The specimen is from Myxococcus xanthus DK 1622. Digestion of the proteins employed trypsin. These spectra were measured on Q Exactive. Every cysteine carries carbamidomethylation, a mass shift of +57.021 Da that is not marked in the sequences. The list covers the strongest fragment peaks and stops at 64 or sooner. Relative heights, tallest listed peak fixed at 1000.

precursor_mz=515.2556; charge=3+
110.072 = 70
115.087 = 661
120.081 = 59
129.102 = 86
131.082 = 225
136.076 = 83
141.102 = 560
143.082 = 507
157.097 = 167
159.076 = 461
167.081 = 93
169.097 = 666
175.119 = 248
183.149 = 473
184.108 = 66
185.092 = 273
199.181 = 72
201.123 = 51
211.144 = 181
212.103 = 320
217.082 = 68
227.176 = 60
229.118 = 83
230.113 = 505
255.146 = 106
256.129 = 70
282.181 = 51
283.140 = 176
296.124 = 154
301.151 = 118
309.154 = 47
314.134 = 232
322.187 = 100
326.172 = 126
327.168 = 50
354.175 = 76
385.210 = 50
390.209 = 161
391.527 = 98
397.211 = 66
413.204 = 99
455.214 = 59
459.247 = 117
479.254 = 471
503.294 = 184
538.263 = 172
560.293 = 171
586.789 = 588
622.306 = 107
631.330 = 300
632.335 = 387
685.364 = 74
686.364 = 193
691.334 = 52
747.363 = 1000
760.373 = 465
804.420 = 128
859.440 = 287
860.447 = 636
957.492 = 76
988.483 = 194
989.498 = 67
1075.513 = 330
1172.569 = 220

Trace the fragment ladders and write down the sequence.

Neutral precursor mass: 1542.745 Da, from m/z 515.2556 at charge 3+.

y-ion ladder, read starting at the C-terminus, from H2O plus a proton (19.018):
y1 175.119: +156.101 = R
y2 322.187: +147.068 = F
y3 459.247: +137.060 = H
y4 560.293: +101.046 = T
y5 631.330: +71.037 = A
y6 760.373: +129.043 = E
y7 859.440: +99.067 = V
y8 988.483: +129.043 = E
y9 1075.513: +87.030 = S
y10 1172.569: +97.056 = P
From the final y ion to the full peptide (MH+): 371.18 = a gap, not read here

b series read N-terminus first; origin at a proton (1.007):
b2 143.082: +142.075 = possibly A + A
b3 230.113: +87.031 = S
b4 301.151: +71.038 = A

From b 301.151, y 1172.569 and the neutral mass: 71.04 = A

From these steps alone: {142.075}SAAPSEVEATHFR.

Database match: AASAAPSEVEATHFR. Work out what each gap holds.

Gap 142.075 -> AA (142.074)
Whole peptide: calculated 1542.743 Da, measured 1542.745.

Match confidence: 0.99
Assignments: {"imm(H)": 110.072, "a2": 115.087, "imm(F)": 120.081, "int AS-CO": 131.082, "int AP-CO": 141.102, "b2": 143.082, "int PS-CO": 157.097, "int AS": 159.076, "int PS-H2O": 167.081, "int AP": 169.097, "y1": 175.119, "int PS": 185.092, "int EV-CO": 201.123, "b3-H2O": 212.103, "int SE": 217.082, "int EV": 229.118, "b3": 230.113, "int APS": 256.129, "b4-H2O": 283.140, "int PSE-H2O": 296.124, "b4": 301.151, "int PSE": 314.134, "y2": 322.187, "int SAAP": 327.168, "b5-H2O": 354.175, "int PSEV": 413.204, "y3": 459.247, "y9(2+)": 538.263, "y4": 560.293, "y10(2+)": 586.789, "y11(2+)": 622.306, "y5": 631.330, "y6": 760.373, "y7": 859.440, "y8": 988.483, "y9": 1075.513, "y10": 1172.569}